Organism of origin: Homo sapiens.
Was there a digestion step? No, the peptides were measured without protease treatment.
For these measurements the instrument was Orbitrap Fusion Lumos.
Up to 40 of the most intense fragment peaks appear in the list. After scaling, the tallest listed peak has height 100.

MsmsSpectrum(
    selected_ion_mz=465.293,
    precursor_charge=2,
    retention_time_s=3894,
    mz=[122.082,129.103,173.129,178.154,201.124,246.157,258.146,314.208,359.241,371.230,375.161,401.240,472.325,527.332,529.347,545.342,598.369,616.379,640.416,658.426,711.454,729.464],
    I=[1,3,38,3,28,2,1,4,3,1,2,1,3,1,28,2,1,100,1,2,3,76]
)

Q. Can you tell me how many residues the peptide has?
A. Residues: 9.

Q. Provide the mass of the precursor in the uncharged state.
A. Taking the proton mass 1.00728 off the m/z and then multiplying by 2 gives 928.571 Da.

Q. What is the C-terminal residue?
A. Alanine, A.

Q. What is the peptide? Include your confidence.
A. SLISGIIRA
Probability: 0.99

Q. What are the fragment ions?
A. 246.157 [y2], 359.241 [y3], 472.325 [y4], 529.347 [y5], 616.379 [y6], 729.464 [y7], 201.124 [b2], 314.208 [b3], 401.240 [b4], 598.369 [y6-H2O], 711.454 [y7-H2O], 173.129 [a2], 258.146 [int. ISG], 371.230 [int. LISG]